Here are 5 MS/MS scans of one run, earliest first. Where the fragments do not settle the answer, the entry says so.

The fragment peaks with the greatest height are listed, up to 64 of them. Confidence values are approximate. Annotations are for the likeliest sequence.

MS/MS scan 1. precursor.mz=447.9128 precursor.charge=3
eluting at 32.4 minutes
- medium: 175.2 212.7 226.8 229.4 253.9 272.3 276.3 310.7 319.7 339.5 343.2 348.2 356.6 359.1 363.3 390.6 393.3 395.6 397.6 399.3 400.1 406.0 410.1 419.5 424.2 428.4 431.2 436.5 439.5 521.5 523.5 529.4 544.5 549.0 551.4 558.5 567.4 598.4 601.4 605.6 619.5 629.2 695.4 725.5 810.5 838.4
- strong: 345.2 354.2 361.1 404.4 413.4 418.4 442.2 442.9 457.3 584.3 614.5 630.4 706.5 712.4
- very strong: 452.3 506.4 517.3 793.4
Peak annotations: 175.2 is y_1, 418.4 is y_3, 517.3 is y_4, 630.4 is y_5, 614.5 is y_10^2, 712.4 is b_6, 413.4 is b_7^2, 452.3 is b_4-NH3, 584.3 is b_5 or b_10^2, 442.2 is p-H2O^3, 419.5 is y_3 iso1
Assignment: NPRTDKLVNER (90%)

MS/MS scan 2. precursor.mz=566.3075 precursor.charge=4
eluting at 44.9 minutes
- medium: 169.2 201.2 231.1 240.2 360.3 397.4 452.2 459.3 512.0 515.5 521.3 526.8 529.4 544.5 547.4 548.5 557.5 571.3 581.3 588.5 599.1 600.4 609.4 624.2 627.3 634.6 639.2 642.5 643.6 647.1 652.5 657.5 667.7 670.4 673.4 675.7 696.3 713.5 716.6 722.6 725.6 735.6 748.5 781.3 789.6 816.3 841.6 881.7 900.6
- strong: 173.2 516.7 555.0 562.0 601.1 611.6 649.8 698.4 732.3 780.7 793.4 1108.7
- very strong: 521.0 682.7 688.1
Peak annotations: 609.4 is y_5, 696.3 is y_6, 793.4 is y_7, 397.4 is y_7^2, 512.0 is y_9^2, 547.4 is y_10^2, 611.6 is y_11^2, 675.7 is y_12^2, 725.6 is y_13^2, 789.6 is y_14^2, 526.8 is y_14^3, 881.7 is y_16^2, 649.8 is y_18^3, 688.1 is y_19^3, 201.2 is b_2, 521.3 is b_10^2, 735.6 is b_14^2, 601.1 is b_17^3, 173.2 is a_2, 562.0 is p-H2O^4
Assignment: SLDGKAIKVEQATKPSFETGR (99%)

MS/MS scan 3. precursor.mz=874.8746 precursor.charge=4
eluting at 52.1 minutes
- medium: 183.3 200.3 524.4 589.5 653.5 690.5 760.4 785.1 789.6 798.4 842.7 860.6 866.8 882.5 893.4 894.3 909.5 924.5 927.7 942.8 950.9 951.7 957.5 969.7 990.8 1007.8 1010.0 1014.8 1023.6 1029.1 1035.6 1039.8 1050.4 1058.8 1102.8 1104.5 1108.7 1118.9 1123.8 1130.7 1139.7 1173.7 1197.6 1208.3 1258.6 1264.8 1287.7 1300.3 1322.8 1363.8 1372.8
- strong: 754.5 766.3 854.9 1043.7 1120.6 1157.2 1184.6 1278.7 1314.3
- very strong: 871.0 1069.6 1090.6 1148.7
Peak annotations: 524.4 is y_4, 653.5 is y_5, 754.5 is y_6, 924.5 is y_8, 1184.6 is y_10, 866.8 is y_15^2, 990.8 is y_25^3, 1029.1 is y_26^3, 1123.8 is y_29^3, 589.5 is b_15^3, 1157.2 is b_20^2, 1322.8 is b_23^2, 882.5 is b_23^3, 1069.6 is y_9-H2O, 200.3 is a_2, 1090.6 is y_28^3 or b_19-H2O^2
Assignment: QVGQDGC[Carbamidomethyl]GYFEDRRPSANC[Carbamidomethyl]DPYAVTEAM[Oxidation]MR (50%) / QVGQDGC[Carbamidomethyl]GYFEDRRPSANC[Carbamidomethyl]DPYAVTEAMM[Oxidation]R (40%)

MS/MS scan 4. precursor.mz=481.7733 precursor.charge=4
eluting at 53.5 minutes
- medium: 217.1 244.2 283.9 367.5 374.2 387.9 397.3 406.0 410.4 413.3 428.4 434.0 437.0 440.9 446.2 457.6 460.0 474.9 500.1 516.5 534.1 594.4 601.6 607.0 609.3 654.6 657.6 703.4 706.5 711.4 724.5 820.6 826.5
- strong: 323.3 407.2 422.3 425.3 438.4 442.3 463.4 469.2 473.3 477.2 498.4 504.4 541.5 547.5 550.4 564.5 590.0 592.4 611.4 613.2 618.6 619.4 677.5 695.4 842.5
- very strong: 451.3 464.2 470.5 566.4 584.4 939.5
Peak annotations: 244.2 is y_2, 469.2 is y_4, 566.4 is y_5, 283.9 is y_5^2, 695.4 is y_6, 842.5 is y_7, 939.5 is y_8, 470.5 is y_8^2, 550.4 is y_9^2, 367.5 is y_9^3, 657.6 is y_11^2, 498.4 is b_5, 611.4 is b_6, 724.5 is b_7, 413.3 is b_8^2, 451.3 is y_4-H2O
Assignment: NAKIAILTC[Carbamidomethyl]PFEPPKPK (99%)

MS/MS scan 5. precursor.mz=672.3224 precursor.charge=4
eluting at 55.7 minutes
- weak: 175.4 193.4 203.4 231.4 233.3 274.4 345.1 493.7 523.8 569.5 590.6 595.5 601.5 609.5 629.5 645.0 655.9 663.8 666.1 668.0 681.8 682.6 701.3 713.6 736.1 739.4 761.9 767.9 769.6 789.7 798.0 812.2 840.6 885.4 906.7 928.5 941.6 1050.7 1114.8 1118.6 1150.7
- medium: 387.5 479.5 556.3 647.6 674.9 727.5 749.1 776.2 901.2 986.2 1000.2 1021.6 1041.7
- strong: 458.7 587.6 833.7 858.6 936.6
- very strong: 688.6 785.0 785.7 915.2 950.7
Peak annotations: 175.4 is y_1, 274.4 is y_2, 387.5 is y_3, 458.7 is y_4, 587.6 is y_5, 688.6 is y_6, 858.6 is y_8, 647.6 is b_11^2, 727.5 is b_12^2, 785.0 is b_13^2, 556.3 is b_14^3, 915.2 is b_15^2, 950.7 is b_16^2, 1000.2 is b_17^2, 1050.7 is b_18^2, 1150.7 is b_20^2, 569.5 is y_5-H2O, 769.6 is y_7-H2O, 776.2 is b_13-H2O^2, 833.7 is y_15^2 or b_14^2
Assignment: GYFEDRRPSANC[Carbamidomethyl]DPYAVTEALVR (99%)

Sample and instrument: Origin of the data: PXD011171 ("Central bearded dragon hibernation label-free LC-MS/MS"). The sample was prepared from Pogona vitticeps. Peptides were generated by digestion with trypsin. The peptides were measured on Orbitrap Fusion Lumos. Fragment m/z values are accurate only to about 0.5.